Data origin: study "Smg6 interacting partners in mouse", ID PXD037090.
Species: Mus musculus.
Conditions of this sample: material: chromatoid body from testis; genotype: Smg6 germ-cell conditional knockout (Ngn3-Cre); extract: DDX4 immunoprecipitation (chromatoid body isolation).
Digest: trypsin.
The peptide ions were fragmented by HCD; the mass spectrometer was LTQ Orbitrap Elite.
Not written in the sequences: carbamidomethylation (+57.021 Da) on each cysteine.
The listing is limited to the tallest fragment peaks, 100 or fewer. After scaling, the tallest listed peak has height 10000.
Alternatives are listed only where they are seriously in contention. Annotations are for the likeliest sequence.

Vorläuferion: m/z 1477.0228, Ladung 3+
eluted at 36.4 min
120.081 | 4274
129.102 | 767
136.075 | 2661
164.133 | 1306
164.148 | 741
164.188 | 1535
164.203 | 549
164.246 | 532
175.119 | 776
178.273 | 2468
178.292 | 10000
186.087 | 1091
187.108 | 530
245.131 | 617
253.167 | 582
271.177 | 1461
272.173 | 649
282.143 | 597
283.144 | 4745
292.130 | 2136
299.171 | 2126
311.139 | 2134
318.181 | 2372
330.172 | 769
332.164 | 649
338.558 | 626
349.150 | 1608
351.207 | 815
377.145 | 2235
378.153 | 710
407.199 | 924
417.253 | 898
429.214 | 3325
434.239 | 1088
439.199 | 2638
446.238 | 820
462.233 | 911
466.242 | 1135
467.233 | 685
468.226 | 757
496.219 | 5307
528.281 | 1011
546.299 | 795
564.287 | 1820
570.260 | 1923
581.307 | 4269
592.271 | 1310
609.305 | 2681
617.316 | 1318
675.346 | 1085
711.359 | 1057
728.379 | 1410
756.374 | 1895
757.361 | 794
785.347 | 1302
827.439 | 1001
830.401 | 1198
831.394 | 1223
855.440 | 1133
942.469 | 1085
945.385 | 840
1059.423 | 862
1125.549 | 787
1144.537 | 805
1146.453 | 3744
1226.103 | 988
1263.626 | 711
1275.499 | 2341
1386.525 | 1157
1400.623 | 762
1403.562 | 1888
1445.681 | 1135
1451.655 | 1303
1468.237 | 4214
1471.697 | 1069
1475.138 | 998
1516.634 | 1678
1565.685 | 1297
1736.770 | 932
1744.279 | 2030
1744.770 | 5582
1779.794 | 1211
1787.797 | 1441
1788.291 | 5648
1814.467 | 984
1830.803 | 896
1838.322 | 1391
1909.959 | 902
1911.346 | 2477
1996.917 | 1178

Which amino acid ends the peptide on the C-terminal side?
Lysine (K)

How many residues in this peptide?
It contains 37 residues.

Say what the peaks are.
1788.291  y30++ isotope
1744.770  y29++ isotope
496.219  b4
283.144  a2
120.081  Imm-F
581.307  a5
1146.453  y9
609.305  b5
136.075  Imm-Y
439.199  b3
318.181  int(GIF)
1275.499  y10
311.139  b2
299.171  int(QGI)
1744.279  y29++
570.260  y4
756.374  b6
1403.562  y11
1516.634  y12
349.150  int(YQG)
1787.797  y30++
728.379  a6
592.271  b5-NH3
785.347  y6
1565.685  y26++
1386.525  y11-NH3
855.440  b7
942.469  b8
407.199  y3
462.233  int(YQGI)
417.253  int(GIFV)
1830.803  y15
1059.423  y8
945.385  y7
446.238  int(QGIF)
129.102  y1-H2O
468.226  a4

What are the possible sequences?
1. FYQGIFVSPFLTETGEYYKQEASNLLQESNCSQYMEK [99%]

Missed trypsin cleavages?
The number of missed sites is 1: after K19.

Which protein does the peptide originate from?
Cullin-2 (Cul2, Q9D4H8), residues 202 to 238.

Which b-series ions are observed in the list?
b2, b3, b4, b5, b6, b7 and b8.